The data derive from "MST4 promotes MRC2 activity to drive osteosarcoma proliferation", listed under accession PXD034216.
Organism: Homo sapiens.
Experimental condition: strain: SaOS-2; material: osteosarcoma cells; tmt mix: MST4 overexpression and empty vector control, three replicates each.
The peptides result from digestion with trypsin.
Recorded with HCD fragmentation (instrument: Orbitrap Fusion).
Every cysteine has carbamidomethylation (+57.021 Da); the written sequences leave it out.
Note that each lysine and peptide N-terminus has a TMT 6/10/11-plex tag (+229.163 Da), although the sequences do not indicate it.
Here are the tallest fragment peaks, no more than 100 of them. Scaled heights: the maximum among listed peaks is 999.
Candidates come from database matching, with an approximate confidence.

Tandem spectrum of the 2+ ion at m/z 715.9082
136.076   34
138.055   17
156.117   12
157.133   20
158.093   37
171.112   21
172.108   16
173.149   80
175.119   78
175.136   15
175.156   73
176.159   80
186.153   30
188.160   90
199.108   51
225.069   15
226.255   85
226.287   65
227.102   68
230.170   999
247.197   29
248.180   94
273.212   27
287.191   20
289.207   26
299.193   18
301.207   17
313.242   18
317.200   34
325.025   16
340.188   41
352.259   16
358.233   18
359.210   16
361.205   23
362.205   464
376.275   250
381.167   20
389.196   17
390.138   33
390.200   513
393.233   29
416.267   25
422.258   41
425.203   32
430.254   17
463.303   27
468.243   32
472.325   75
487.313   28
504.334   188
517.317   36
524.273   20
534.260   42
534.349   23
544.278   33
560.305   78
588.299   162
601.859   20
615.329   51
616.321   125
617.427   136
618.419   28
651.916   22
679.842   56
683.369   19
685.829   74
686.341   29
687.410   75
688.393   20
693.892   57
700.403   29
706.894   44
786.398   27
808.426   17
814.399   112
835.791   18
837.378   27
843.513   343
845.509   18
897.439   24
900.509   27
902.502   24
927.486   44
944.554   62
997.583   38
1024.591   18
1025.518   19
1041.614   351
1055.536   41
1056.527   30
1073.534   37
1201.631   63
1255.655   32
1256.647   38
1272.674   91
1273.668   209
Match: CPTPEIQK, firm
Share of listed intensity explained: 59%; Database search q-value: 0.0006; Species: Homo sapiens
Peaks accounted for: y1 (376.28), y2 (504.33), y3 (617.43), y5 (843.51), y5^2 (422.26), y6 (944.55), y7 (1041.61), b1 (390.20), b3 (588.30), b5 (814.40), b6 (927.49), b7 (1055.54), y2-17 (487.31), y7-17 (1024.59), a1 (362.21), a3 (560.31), a5 (786.40), precursor-18^2 (706.89), int PT-28 (171.11), int PT (199.11), int PE (227.10), int PEI (340.19), int PTPE (425.20), int PEIQ (468.24), intact tag (230.17)